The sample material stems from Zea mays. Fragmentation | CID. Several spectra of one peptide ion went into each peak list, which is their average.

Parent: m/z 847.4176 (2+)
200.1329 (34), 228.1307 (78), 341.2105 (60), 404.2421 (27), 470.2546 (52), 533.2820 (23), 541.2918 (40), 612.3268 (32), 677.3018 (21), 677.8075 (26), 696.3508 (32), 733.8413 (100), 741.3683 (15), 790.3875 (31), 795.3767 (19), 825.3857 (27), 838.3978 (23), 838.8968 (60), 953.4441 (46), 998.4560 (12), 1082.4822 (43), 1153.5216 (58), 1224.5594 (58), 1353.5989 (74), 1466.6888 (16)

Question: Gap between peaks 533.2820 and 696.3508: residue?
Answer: Gap 163.0688: tyrosine (Y), residue mass 163.0633.

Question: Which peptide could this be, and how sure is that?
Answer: NLIEAAEQEYEKEK [99%]

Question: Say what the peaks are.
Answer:
y3	404.2421
y4	533.2820
y5	696.3508
y6	825.3857
y7	953.4441
y8	1082.4822
y9	1153.5216
y10	1224.5594
y11	1353.5989
y11++	677.3018
y12	1466.6888
y12++	733.8413
y13++	790.3875
b2	228.1307
b3	341.2105
b4	470.2546
b5	541.2918
b6	612.3268
b7	741.3683
b9	998.4560
a2	200.1329
p-H2O++	838.3978
p-NH3++	838.8968
y11++ 13C	677.8075

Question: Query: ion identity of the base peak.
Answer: The m/z 733.8413 peak is y12++, meaning the last 12 residues (IEAAEQEYEKEK), charge 2+.